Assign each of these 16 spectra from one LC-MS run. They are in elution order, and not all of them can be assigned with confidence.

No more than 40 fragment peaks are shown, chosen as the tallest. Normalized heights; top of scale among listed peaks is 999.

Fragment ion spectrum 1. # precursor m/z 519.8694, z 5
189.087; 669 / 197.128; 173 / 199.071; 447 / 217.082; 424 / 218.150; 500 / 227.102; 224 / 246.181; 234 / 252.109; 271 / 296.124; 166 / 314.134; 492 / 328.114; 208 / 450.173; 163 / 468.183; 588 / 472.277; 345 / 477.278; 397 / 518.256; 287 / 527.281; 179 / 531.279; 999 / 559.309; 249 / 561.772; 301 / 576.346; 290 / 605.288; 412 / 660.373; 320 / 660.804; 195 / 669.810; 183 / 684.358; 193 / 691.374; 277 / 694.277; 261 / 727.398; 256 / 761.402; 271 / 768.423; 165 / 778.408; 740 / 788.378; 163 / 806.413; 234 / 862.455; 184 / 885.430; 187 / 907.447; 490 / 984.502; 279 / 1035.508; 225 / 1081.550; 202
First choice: TDDKAEKPVPTDDKAEKPVPTDAK
Confidence: 0.90
Modified residues: none
Bonds covered: 8 of 23
What each peak is: 218.150: y2; 531.279: y5; 727.398: y7; 806.413: y15++; 217.082: b2; 788.378: b7; 885.430: b8; 984.502: b9; 1081.550: b10; 199.071: b2-H2O; 189.087: a2; 296.124: internal-PTD-H2O; 314.134: internal-PTD
Probable second peptide in the scan: DTESSGAESDVSSKR, 3+, precursor 518.90. Ions: 477.278: y4; 576.346: y5; 691.374: y6; 778.408: y7; 907.447: y8; 1035.508: y10

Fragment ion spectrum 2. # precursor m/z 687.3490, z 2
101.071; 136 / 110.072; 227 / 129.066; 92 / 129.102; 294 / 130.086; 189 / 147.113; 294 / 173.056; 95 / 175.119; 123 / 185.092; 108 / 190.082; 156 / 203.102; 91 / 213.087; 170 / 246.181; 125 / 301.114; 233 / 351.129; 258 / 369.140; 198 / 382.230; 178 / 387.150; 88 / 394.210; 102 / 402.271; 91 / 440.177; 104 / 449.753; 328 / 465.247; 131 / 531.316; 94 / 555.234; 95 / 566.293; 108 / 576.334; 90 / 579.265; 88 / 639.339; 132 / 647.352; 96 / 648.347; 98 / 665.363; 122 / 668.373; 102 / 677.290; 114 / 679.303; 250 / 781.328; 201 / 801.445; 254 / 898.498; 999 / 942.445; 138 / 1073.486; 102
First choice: ETSSAPPQAATVSK
Confidence: 0.90
Modified residues: none
Bonds covered: 4 of 13
What each peak is: 147.113: y1; 576.334: y6; 801.445: y8; 898.498: y9; 449.753: y9++; 129.102: y1-H2O; 130.086: y1-NH3; 213.087: b2-H2O; 387.150: b4-H2O; 555.234: b6-H2O; 781.328: b8-NH3; 203.102: a2; 394.210: internal-APPQ; 465.247: internal-PPQAA; 566.293: internal-PPQAAT; 101.071: Imm-Q

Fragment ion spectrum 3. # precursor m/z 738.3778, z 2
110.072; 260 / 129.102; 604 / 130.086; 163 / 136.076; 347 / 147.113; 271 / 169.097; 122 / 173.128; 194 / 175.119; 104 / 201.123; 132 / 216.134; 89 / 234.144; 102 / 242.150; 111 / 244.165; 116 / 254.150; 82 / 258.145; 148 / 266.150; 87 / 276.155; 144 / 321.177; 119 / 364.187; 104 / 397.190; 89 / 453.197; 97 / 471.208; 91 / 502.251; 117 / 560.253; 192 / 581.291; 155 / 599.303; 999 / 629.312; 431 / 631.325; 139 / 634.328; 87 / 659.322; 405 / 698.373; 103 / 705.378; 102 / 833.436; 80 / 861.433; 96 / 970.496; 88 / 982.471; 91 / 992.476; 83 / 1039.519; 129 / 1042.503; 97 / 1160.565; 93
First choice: SLYAAHQAAELSSK
Confidence: 0.99
Modified residues: none
Bonds covered: 9 of 13
What each peak is: 147.113: y1; 234.144: y2; 321.177: y3; 705.378: y7; 833.436: y8; 970.496: y9; 201.123: b2; 364.187: b3; 1042.503: b10; 129.102: y1-H2O; 130.086: y1-NH3; 216.134: y2-H2O; 629.312: y12-H2O++; 173.128: a2; 110.072: Imm-H; 136.076: Imm-Y

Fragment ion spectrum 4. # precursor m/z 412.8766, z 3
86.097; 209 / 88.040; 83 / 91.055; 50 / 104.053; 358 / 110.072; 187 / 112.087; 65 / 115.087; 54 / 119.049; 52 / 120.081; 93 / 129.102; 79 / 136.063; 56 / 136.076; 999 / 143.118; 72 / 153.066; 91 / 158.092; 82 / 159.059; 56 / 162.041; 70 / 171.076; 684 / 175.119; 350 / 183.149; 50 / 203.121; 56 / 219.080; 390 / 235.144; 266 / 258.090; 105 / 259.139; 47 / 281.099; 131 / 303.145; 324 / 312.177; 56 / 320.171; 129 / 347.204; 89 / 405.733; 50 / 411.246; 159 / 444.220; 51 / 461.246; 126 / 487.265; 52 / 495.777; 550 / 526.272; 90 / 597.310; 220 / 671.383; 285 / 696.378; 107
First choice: DMYRPLNATR
Confidence: 0.99
Modified residues: none
Bonds covered: 5 of 9
What each peak is: 175.119: y1; 347.204: y3; 461.246: y4; 671.383: y6; 495.777: y8++; 158.092: y1-NH3; 259.139: y2-NH3; 444.220: y4-NH3; 405.733: y7-NH3++; 487.265: y8-NH3++; 88.040: a1; 219.080: a2; 320.171: internal-YR; 86.097: Imm-L/I; 104.053: Imm-M; 112.087: Imm-R-NH3; 136.076: Imm-Y
Probable second peptide in the scan: YVGSMVADVHR, 3+, precursor 411.87. Ions: 312.177: y2; 411.246: y3; 526.272: y4; 597.310: y5; 696.378: y6

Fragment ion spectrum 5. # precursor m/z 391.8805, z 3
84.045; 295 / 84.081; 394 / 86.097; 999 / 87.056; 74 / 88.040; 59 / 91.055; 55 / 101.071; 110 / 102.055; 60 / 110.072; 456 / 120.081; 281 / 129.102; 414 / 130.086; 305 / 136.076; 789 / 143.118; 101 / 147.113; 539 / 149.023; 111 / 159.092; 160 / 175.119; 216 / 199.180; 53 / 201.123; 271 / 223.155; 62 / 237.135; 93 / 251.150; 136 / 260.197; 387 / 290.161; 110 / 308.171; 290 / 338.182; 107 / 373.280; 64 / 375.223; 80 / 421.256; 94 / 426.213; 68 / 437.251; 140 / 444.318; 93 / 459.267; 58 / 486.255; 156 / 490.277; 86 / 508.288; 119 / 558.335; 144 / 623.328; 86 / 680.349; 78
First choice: AVHLSYQDIK
Confidence: 0.99
Modified residues: none
Bonds covered: 6 of 9
What each peak is: 147.113: y1; 260.197: y2; 375.223: y3; 308.171: b3; 421.256: b4; 508.288: b5; 129.102: y1-H2O; 130.086: y1-NH3; 486.255: y4-NH3; 290.161: b3-H2O; 490.277: b5-H2O; 143.118: a2; 201.123: internal-LS; 223.155: internal-HL-CO; 237.135: internal-VH; 251.150: internal-HL; 338.182: internal-HLS; 437.251: internal-VHLS; 84.045: Imm-Q-NH3; 84.081: Imm-K-NH3; 86.097: Imm-L/I; 88.040: Imm-D; 101.071: Imm-Q; 110.072: Imm-H; 136.076: Imm-Y

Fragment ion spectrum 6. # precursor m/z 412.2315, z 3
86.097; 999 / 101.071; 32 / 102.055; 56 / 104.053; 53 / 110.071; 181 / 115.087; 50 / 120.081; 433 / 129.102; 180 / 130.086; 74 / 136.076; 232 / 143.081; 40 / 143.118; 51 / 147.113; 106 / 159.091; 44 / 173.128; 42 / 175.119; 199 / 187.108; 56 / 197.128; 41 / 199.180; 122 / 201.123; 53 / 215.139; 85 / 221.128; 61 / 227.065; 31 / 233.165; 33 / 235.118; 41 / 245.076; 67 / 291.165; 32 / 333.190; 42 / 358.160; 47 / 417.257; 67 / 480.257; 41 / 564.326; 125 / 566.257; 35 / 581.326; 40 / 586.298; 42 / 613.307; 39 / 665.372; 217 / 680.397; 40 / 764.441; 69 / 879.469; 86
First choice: LLEDVTFNKR
Confidence: 0.99
Modified residues: none
Bonds covered: 6 of 9
What each peak is: 175.119: y1; 417.257: y3; 564.326: y4; 665.372: y5; 333.190: y5++; 764.441: y6; 879.469: y7; 199.180: a2; 173.128: internal-VT-CO; 201.123: internal-VT; 227.065: internal-ED-H2O; 245.076: internal-ED; 358.160: internal-LED; 86.097: Imm-L/I; 102.055: Imm-E; 120.081: Imm-F

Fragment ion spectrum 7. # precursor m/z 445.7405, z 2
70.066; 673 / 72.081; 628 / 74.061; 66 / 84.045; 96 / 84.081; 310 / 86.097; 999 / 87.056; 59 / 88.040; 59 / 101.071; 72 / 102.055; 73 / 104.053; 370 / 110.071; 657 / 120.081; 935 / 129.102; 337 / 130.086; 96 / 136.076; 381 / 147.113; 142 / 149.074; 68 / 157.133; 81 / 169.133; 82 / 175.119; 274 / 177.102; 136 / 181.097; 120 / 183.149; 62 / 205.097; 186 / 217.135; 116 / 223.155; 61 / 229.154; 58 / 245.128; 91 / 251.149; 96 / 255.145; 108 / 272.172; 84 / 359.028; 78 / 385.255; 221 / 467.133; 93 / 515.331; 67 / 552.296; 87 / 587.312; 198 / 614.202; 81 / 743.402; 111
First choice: FGVSDLPR
Confidence: 0.99
Modified residues: none
Bonds covered: 6 of 7
What each peak is: 175.119: y1; 272.172: y2; 385.255: y3; 587.312: y5; 743.402: y7; 205.097: b2; 255.145: y2-NH3; 177.102: a2; 70.066: Imm-P; 72.081: Imm-V; 86.097: Imm-L/I; 88.040: Imm-D; 120.081: Imm-F

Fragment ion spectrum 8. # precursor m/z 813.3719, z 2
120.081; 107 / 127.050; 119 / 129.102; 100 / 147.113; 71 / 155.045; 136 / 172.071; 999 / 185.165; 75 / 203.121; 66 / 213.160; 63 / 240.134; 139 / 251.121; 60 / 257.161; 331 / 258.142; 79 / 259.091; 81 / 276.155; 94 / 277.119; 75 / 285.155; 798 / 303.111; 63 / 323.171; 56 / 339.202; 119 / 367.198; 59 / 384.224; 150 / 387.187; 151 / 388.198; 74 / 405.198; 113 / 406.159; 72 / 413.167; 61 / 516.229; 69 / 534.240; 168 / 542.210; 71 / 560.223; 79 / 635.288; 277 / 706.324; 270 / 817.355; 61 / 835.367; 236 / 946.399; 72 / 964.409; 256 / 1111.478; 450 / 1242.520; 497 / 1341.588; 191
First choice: GNIVMFEEATEEEK
Confidence: 0.99
Modified residues: none
Bonds covered: 12 of 13
What each peak is: 147.113: y1; 276.155: y2; 405.198: y3; 534.240: y4; 635.288: y5; 706.324: y6; 835.367: y7; 964.409: y8; 1111.478: y9; 1242.520: y10; 1341.588: y11; 172.071: b2; 285.155: b3; 384.224: b4; 129.102: y1-H2O; 258.142: y2-H2O; 387.187: y3-H2O; 516.229: y4-H2O; 817.355: y7-H2O; 946.399: y8-H2O; 155.045: b2-NH3; 367.198: b4-NH3; 257.161: a3; 185.165: internal-IV-CO; 213.160: internal-IV; 259.091: internal-EE; 277.119: internal-FE; 406.159: internal-FEE; 120.081: Imm-F

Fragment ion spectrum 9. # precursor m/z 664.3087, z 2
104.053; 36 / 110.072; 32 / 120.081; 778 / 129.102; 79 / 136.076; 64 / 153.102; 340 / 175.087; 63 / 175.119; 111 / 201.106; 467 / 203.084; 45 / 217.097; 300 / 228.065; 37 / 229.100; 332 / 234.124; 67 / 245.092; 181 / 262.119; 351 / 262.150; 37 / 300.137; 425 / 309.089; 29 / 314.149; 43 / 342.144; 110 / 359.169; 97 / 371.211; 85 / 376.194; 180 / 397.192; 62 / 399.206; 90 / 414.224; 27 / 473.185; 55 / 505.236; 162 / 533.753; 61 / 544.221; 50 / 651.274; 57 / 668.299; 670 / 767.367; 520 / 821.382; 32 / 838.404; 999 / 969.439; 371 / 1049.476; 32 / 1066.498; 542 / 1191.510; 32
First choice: FNPMAVYENSR
Confidence: 0.99
Modified residues: none
Bonds covered: 9 of 10
What each peak is: 175.119: y1; 262.150: y2; 376.194: y3; 505.236: y4; 668.299: y5; 767.367: y6; 838.404: y7; 969.439: y8; 1066.498: y9; 533.753: y9++; 262.119: b2; 359.169: b3; 651.274: y5-NH3; 821.382: y7-NH3; 1049.476: y9-NH3; 245.092: b2-NH3; 342.144: b3-NH3; 473.185: b4-NH3; 544.221: b5-NH3; 234.124: a2; 201.106: internal-PM-CO; 203.084: internal-MA; 229.100: internal-PM; 300.137: internal-PMA; 399.206: internal-PMAV; 104.053: Imm-M; 120.081: Imm-F; 136.076: Imm-Y

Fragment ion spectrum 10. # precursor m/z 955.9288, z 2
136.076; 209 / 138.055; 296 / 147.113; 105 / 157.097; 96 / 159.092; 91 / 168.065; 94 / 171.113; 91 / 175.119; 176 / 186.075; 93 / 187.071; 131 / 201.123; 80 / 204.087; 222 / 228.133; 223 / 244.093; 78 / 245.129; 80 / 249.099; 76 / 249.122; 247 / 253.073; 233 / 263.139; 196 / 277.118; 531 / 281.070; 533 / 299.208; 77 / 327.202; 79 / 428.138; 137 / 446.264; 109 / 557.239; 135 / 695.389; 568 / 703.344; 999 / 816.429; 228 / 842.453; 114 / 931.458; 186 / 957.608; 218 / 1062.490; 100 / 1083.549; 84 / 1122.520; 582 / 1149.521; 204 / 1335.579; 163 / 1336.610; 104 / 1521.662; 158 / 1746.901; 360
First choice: FEIGEGESMDLPC[+57.0215]GLEK
Confidence: 0.99
Modified residues: carbamidomethylation on C13
Bonds covered: 10 of 16
What each peak is: 147.113: y1; 446.264: y4; 703.344: y6; 816.429: y7; 931.458: y8; 1062.490: y9; 1149.521: y10; 1335.579: y12; 1521.662: y14; 277.118: b2; 249.122: a2; 244.093: internal-GEG; 557.239: internal-PC[+57.0215]GLE

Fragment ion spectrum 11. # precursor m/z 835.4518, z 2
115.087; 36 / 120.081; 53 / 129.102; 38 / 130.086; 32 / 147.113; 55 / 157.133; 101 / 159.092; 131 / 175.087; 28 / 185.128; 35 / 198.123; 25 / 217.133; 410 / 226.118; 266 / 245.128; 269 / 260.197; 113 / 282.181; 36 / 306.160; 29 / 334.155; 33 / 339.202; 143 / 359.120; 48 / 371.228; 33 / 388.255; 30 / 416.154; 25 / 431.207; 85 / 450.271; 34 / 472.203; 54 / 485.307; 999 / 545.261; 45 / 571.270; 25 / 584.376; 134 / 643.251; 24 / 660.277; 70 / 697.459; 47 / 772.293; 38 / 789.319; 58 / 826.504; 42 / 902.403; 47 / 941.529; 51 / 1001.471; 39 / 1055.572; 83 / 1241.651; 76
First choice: ALPFWNDEIVPQIK
Confidence: 0.99
Modified residues: none
Bonds covered: 12 of 13
What each peak is: 147.113: y1; 260.197: y2; 388.255: y3; 485.307: y4; 584.376: y5; 697.459: y6; 826.504: y7; 941.529: y8; 1055.572: y9; 1241.651: y10; 185.128: b2; 282.181: b3; 129.102: y1-H2O; 130.086: y1-NH3; 371.228: y3-NH3; 157.133: a2; 198.123: internal-PQ-CO; 217.133: internal-PF-CO; 226.118: internal-PQ; 245.128: internal-PF; 306.160: internal-FW-CO; 334.155: internal-FW; 339.202: internal-PQI; 359.120: internal-NDE; 416.154: internal-WND; 431.207: internal-PFW; 472.203: internal-NDEI; 660.277: internal-PFWND; 789.319: internal-PFWNDE; 120.081: Imm-F; 159.092: Imm-W

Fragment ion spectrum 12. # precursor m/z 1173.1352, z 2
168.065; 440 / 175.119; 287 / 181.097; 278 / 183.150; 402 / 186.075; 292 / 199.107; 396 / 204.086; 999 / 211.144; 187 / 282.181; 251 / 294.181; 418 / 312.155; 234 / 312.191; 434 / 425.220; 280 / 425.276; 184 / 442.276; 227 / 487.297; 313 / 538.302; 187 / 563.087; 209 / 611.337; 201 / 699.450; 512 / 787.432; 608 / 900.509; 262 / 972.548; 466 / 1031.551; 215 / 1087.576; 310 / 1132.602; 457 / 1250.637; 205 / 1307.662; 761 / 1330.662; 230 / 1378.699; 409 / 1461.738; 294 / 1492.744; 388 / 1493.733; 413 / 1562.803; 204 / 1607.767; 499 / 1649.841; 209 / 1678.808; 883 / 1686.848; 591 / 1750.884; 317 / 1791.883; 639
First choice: LLSPIATSTTEVTMLGIQNDLK
Confidence: 0.90
Modified residues: none
Bonds covered: 8 of 21
What each peak is: 787.432: y7; 900.509: y8; 1031.551: y9; 1132.602: y10; 1461.738: y13; 1562.803: y14; 1649.841: y15; 1750.884: y16
Probable second peptide in the scan: MLPTIIADNAGYDSADLVAQLR, 2+, precursor 1174.10. Ions: 175.119: y1; 487.297: y4; 699.450: y6; 972.548: y9; 1087.576: y10; 1250.637: y11; 1307.662: y12; 1378.699: y13; 1607.767: y15; 1791.883: y17

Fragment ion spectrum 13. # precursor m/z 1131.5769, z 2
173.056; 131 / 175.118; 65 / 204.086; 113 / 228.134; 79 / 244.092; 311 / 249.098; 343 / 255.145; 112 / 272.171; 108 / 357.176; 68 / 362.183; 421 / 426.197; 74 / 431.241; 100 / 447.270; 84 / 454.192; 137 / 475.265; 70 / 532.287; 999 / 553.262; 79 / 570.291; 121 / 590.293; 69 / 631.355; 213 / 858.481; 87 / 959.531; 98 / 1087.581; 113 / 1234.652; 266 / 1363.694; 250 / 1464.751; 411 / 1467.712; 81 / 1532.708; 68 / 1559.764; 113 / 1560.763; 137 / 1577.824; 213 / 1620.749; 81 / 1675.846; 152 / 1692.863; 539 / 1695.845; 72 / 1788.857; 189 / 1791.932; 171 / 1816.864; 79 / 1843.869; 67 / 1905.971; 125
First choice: [-17.0265]-QHLINGNSEMLQQIELHFK
Confidence: 0.60
What each peak is: 431.241: y3; 249.098: b2; 362.183: b3; 475.265: b4; 447.270: a4

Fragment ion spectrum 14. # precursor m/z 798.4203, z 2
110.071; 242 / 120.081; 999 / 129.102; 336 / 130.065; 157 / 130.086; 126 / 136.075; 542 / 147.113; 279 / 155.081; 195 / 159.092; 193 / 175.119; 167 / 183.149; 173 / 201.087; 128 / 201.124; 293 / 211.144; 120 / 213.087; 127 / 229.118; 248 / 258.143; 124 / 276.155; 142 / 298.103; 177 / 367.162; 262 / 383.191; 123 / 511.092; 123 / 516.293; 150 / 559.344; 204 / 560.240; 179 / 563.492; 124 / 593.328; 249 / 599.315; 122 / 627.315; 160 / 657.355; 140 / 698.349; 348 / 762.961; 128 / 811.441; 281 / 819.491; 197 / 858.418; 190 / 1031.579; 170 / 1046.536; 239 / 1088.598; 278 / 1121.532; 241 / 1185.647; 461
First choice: [-17.0265]-QGEIPGPDFLALVEK
Confidence: 0.99
Modified residues: cyclisation to pyroglutamate on the N-terminus
Bonds covered: 8 of 14
What each peak is: 147.113: y1; 276.155: y2; 559.344: y5; 819.491: y7; 1031.579: y9; 516.293: y9++; 1088.598: y10; 1185.647: y11; 593.328: y11++; 298.103: b3; 129.102: y1-H2O; 130.086: y1-NH3; 258.143: y2-H2O; 367.162: internal-PGPD; 627.315: internal-PGPDFL; 657.355: internal-PDFLAL; 120.081: Imm-F

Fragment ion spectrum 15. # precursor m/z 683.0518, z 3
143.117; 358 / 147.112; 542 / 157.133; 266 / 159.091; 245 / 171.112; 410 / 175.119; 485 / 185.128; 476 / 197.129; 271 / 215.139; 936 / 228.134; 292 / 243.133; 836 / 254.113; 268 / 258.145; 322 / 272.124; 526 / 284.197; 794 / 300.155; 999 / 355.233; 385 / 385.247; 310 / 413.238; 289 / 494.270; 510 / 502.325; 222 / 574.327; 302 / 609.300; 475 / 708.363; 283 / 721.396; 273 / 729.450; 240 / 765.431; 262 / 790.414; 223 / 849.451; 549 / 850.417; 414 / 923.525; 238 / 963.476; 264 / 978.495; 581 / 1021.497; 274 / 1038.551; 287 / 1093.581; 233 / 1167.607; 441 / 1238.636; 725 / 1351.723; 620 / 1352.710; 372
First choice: LEGLLAVLAEDGHQVLLEK
Confidence: 0.99
Modified residues: none
Bonds covered: 11 of 18
What each peak is: 147.112: y1; 502.325: y4; 729.450: y6; 923.525: y8; 1038.551: y9; 1167.607: y10; 1238.636: y11; 1351.723: y12; 243.133: b2; 300.155: b3; 413.238: b4; 258.145: y2-H2O; 215.139: a2; 385.247: a4; 284.197: internal-GLL; 355.233: internal-GLLA

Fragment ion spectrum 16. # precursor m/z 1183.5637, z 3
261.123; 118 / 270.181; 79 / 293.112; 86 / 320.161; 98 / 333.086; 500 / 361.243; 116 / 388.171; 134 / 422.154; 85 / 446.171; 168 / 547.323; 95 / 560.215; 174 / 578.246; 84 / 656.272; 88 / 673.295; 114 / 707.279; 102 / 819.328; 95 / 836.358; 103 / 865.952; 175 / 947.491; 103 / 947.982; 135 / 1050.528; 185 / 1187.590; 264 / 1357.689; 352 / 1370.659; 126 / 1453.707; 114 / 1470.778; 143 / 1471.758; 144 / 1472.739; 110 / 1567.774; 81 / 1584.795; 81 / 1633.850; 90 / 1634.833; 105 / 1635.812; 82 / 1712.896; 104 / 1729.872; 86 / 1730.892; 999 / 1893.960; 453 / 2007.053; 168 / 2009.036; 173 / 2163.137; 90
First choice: NLC[+57.0215]GDLYEEEYGVIYPYLGLHTEC[+57.0215]LWTIK
Confidence: 0.99
Modified residues: carbamidomethylation on C3 and carbamidomethylation on C24
Bonds covered: 15 of 28
What each peak is: 361.243: y3; 547.323: y4; 1050.528: y8; 1187.590: y9; 1357.689: y11; 1470.778: y12; 1633.850: y13; 1730.892: y14; 865.952: y14++; 1893.960: y15; 947.491: y15++; 2007.053: y16; 2163.137: y18; 388.171: b3; 560.215: b5; 673.295: b6; 836.358: b7; 1712.896: y14-H2O; 656.272: b6-NH3; 819.328: b7-NH3; 261.123: internal-YP; 270.181: internal-GVI; 293.112: internal-YE; 320.161: internal-YGV; 333.086: internal-C[+57.0215]GD; 422.154: internal-YEE; 446.171: internal-LC[+57.0215]GD

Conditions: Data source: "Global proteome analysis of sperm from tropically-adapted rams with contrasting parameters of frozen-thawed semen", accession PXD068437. Sampled organism(s): Ovis aries. Conditions of this sample: strain: hair sheep. The peptides come from proteins digested with trypsin. Instrument of acquisition: Q Exactive Plus.